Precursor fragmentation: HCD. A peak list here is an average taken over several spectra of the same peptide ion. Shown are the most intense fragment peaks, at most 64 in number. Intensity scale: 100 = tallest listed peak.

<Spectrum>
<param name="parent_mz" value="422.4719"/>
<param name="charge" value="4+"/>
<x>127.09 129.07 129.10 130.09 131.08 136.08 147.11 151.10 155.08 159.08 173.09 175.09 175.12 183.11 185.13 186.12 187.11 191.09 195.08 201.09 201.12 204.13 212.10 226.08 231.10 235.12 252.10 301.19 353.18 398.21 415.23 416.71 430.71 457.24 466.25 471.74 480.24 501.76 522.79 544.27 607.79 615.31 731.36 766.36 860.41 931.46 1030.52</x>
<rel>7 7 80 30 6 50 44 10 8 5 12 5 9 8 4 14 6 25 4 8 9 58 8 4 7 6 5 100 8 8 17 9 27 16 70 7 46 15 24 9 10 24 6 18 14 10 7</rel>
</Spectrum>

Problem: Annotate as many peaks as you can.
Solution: 147.11 [y1 +K], 204.13 [y2 +G], 301.19 [y3 +P], 151.10 [y3++], 415.23 [y4 +N], 544.27 [y5 +E], 615.31 [y6 +A], 731.36 [b6], 860.41 [b7 +E], 430.71 [b7++], 480.24 [b8++ +V], 129.10 [y1-H2O], 130.09 [y1-NH3], 186.12 [y2-H2O], 187.11 [y2-NH3], 398.21 [y4-NH3], 127.09 [internal PG-CO], 155.08 [internal PG], 173.09 [internal AE-CO], 185.13 [internal IA], 201.09 [internal AE], 212.10 [internal NP], 231.10 [internal TE]

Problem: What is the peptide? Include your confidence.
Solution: SREKTEEVIAENPGK (99%)

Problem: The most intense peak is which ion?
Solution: m/z 301.19 is identified as y3, representing the last 3 residues (PGK), charge 1+.

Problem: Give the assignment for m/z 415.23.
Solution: m/z: 415.23 | Ion: y4 | Description: the last 4 residues (NPGK), charge 1+

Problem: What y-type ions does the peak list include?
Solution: y1, y2, y3, y4, y5 and y6.